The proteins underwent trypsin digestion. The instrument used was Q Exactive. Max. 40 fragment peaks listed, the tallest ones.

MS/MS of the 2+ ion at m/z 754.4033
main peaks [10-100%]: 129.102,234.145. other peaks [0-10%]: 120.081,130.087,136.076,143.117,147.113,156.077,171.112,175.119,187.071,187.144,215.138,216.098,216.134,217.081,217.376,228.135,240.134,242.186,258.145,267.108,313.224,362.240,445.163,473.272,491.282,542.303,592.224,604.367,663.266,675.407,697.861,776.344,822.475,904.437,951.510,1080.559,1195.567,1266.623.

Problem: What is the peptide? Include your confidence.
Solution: LKADEEFAIEKSK
Certainty: almost certain, 99%

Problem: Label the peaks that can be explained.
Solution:
120.081 → imm F
129.102 → y1-H2O
130.087 → y1-NH3
147.113 → y1
216.134 → y2-H2O
234.145 → y2
242.186 → b2
313.224 → b3
362.240 → y3
473.272 → y4-H2O
491.282 → y4
604.367 → y5
675.407 → y6
697.861 → y12(2+)
822.475 → y7
904.437 → b8
951.510 → y8
1080.559 → y9
1266.623 → y11

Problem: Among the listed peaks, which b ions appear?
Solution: b2, b3 and b8.

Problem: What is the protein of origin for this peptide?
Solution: Vacuolar ATP synthase subunit E (AA0117_g8724, A0A177E0G0, Alternaria alternata), residues 36 to 48 (not unique: other genes encoding it, 2).